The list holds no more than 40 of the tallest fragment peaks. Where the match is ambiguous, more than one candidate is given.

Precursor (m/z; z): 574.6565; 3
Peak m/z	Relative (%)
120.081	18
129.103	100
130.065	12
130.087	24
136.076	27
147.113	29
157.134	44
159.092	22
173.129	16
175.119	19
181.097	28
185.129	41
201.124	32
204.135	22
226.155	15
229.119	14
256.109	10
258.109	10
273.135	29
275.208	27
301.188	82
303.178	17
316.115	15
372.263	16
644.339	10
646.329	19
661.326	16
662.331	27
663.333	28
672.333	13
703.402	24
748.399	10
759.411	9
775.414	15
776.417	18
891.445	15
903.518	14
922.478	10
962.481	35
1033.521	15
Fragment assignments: 120.081 [Imm-F], 129.103 [y1-18], 130.087 [y1-17], 147.113 [y1], 275.208 [y2], 703.402 [y6], 748.399 [b8], 903.518 [y8]
Proposed sequence: KFVASGGTASLDEAIKK
Certainty: 90%
Next best: none found
Formula: C76H128N20O25
Calculated mass: 1720.9359 Da
Precursor error: +6.8 ppm
Matched intensity: 26%
From protein: Pyruvate:ferredoxin oxidoreductase gamma subunit (porC, A0A0K2G9G6)
Neutral mass: 1720.948 Da
Order not fixed by the main ion series: K1-T8, S10-L11, D12-I15

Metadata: Biological source: Nitrospira moscoviensis. Recorded for this sample: strain: M-1; genome: NZ_CP011801.1; material: cells; medium: NOB mineral salts medium with nitrite; setting: membrane bioreactor, steady state; extract: membrane protein fraction (DDM solubilised). Proteolysis was carried out with trypsin. The instrument used was Q Exactive.